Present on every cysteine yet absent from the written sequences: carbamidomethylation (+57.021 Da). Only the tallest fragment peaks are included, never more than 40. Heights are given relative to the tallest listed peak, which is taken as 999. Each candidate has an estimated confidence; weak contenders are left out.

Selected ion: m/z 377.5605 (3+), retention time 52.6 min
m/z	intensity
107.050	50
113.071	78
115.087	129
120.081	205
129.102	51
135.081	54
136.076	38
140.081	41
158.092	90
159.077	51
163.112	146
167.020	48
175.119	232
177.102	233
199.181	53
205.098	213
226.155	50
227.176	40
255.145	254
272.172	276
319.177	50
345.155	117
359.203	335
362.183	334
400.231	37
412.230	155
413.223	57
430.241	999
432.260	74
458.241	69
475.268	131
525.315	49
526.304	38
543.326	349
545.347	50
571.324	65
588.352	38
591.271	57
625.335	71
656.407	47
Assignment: GFR(cit)LLLASPR (prob. 90%)
Mods: citrullination on R3
Monoisotopic mass: 1129.6608 Da
Cleavages seen: 8 of 9
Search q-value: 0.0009
Fragment assignments:
107.050	50	unassigned
113.071	78	unassigned
115.087	129	unassigned
120.081	205	F immonium
129.102	51	unassigned
135.081	54	unassigned
136.076	38	unassigned
140.081	41	unassigned
158.092	90	y1-NH3
159.077	51	int(AS)
163.112	146	unassigned
167.020	48	unassigned
175.119	232	y1
177.102	233	a2
199.181	53	int(LL-CO)
205.098	213	b2
226.155	50	unassigned
227.176	40	int(LL)
255.145	254	y2-NH3
272.172	276	y2
319.177	50	unassigned
345.155	117	b3-NH3
359.203	335	y3
362.183	334	b3
400.231	37	unassigned
412.230	155	y4-H2O
413.223	57	unassigned
430.241	999	y4
432.260	74	unassigned
458.241	69	b4-NH3
475.268	131	b4
525.315	49	y5-H2O
526.304	38	y5-NH3
543.326	349	y5
545.347	50	unassigned
571.324	65	b5-NH3
588.352	38	b5
591.271	57	unassigned
625.335	71	unassigned
656.407	47	y6

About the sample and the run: Cleavage enzyme: trypsin. Tandem mass spectra were obtained on Q Exactive by means of HCD fragmentation.